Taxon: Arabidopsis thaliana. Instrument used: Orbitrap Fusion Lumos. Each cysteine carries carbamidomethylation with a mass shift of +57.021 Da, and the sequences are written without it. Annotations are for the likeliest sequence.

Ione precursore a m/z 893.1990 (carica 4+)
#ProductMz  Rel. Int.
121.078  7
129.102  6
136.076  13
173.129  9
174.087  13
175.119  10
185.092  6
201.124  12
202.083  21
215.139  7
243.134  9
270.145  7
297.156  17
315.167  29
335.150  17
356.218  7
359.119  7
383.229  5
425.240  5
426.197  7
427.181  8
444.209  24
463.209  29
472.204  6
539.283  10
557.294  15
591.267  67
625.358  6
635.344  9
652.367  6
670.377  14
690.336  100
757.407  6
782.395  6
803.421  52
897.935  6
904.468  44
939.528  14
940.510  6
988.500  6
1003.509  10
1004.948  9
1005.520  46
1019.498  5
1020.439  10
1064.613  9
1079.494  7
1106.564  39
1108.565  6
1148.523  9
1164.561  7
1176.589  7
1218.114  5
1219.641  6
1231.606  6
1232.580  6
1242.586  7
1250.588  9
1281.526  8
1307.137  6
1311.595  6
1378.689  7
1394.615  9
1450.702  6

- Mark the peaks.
  - 175.119: y1
- 335.150: y2
- 463.209: y3
- 591.267: y4
- 690.336: y5
- 803.421: y6
- 904.468: y7
- 1005.520: y8
- 1106.564: y9
- 1219.641: y10
- 1250.588: y22++
- 1307.137: y23++
- 1450.702: y26++
- 202.083: b2
- 315.167: b3
- 444.209: b4
- 557.294: b5
- 670.377: b6
- 757.407: b7
- 297.156: b3-H2O
- 426.197: b4-H2O
- 427.181: b4-NH3
- 539.283: b5-H2O
- 652.367: b6-H2O
- 174.087: a2
- 173.129: internal SI-CO
- 185.092: internal SP
- 201.124: internal SI
- 215.139: internal LT
- 243.134: internal IE
- 356.218: internal IEL
- 359.119: internal QDD
- 472.204: internal LQDD

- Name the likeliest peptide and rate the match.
  NSIELLSTVLSSSPQHDALQDDLTTTLVQQCR [confident, 99%]

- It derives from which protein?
  TOM1-like protein 1 (TOL1, Q9LFL3), residues 242 to 273.

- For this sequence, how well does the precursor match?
  The m/z should be 893.1993 in theory, so the error is -0.3 ppm.

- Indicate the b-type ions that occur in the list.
  b2, b3, b4, b5, b6 and b7.

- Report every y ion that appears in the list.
  y1, y2, y3, y4, y5, y6, y7, y8, y9, y10, y22, y23 and y26.